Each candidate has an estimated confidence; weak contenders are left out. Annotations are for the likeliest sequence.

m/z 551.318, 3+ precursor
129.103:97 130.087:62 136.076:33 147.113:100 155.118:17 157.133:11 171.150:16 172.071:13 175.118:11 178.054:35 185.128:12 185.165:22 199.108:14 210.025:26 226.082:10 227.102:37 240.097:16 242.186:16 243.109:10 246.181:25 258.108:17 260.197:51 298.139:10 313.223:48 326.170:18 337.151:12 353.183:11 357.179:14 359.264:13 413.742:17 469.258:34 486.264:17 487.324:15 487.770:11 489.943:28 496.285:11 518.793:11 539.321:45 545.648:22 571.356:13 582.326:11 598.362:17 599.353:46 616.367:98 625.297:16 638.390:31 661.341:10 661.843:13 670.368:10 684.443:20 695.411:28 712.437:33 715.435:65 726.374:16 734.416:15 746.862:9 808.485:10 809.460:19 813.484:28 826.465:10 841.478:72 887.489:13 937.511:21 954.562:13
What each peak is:
mz,ion
129.103,y1-H2O+
130.087,y1-NH3+
147.113,y1+
157.133,internal-LA-CO
172.071,internal-GN
185.128,internal-LA
199.108,internal-PE-CO
227.102,internal-PE
240.097,internal-EQ-H2O
242.186,b2+
243.109,internal-NQ
246.181,y2+
258.108,internal-EQ
298.139,internal-APE
313.223,b3+
326.170,internal-PEV
357.179,internal-QVE
359.264,y3+
469.258,b9++
487.324,y4+
518.793,b10++
539.321,b5+
545.648,prec-NH3+++
598.362,y5-H2O+
616.367,y5+
625.297,internal-PEVGNQ
638.390,b6+
670.368,y12++
695.411,b7+
715.435,y6+
826.465,y7-NH3+
937.511,b9+
Possible identities: {"KLAPEVGNQVEQLVK": 0.99}
PTMs: none; Formula: C73H126N20O23; Monoisotopic mass: 1650.9305 Da; Share of listed intensity explained: 59%; Bond coverage: 11 of 14; Species: Dictyostelium discoideum
Probably mixed in: RDTLLLELK (2+, m/z 550.84): y2+ 260.197, b4+ 486.264, b5+ 599.353, b6+ 712.437, b7+ 841.478, b8+ 954.562

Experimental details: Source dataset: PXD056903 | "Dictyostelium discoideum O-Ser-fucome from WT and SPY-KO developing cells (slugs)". The sample was sourced from Dictyostelium discoideum. O-fucosylated proteins of Dictyostelium discoideum slugs were captured by immunoprecipitation with anti-O-Ser-fucose antibodies. Wild-type AX3 was compared with a spy knockout lacking the O-fucosyltransferase, using three biological replicates with three technical replicates each. Sample details: strain: AX3; genotype: wild type; treatment: immunoprecipitation with anti-O-Ser-fucose antibody; extract: anti-FOS immunoprecipitate. Enzyme: trypsin. MS/MS on Q Exactive Plus, fragmentation by HCD.